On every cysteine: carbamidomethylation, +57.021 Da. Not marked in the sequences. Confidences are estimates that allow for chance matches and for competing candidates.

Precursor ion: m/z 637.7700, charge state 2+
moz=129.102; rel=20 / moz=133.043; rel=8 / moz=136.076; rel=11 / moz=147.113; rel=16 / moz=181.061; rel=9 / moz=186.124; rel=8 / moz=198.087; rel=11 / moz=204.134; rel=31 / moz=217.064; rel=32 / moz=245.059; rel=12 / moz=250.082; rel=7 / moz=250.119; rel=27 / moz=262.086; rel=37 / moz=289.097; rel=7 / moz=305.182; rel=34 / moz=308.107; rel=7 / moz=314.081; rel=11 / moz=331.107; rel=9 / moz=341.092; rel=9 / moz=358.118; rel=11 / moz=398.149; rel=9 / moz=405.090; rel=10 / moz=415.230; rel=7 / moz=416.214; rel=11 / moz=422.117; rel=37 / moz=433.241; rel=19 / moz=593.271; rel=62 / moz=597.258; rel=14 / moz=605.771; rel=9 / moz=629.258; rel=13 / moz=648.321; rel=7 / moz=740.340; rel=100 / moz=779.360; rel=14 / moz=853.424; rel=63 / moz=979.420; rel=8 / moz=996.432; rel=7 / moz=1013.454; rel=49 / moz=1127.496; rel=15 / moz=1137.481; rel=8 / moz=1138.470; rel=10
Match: M[+15.9949]NCLFCQTGK (99%)
PTMs: oxidation on M1; Monoisotopic mass: 1273.5254 Da; Mass error: +0.1 ppm; Share of listed intensity explained: 76%; Bond coverage: 9 of 9; From protein: Probable dual-specificity RNA methyltransferase RlmN (rlmN, A0A2G8I5A5); Taxon: Prevotella intermedia; Residues the ladder does not order: none
Peak identities: y1 (147.113), y2 (204.134), y3 (305.182), y4 (433.241), y5 (593.271), y6 (740.340), y7 (853.424), y8 (1013.454), y9 (1127.496), b2 (262.086), b3 (422.117), y1-H2O (129.102), y2-H2O (186.124), y4-H2O (415.230), y4-NH3 (416.214), y8-NH3 (996.432), b2-CH4SO (198.087), b2-NH3 (245.059), b3-CH4SO (358.118), b3-NH3 (405.090), p-CH4SO^2 (605.771), p-NH3^2 (629.258), int. CQ (289.097), int. FC (308.107), immonium C(cam) (133.043)

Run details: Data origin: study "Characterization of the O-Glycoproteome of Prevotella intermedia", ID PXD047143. The sample derives from Prevotella intermedia ATCC 25611 = DSM 20706. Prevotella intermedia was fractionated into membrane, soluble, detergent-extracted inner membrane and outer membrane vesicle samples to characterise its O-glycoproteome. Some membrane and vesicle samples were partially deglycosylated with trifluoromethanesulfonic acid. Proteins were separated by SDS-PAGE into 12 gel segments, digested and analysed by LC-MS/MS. Conditions of this sample: strain: ATCC 25611. Enzymatic digestion was performed using trypsin. For these measurements the instrument was Orbitrap Fusion Lumos and fragmentation was done by HCD.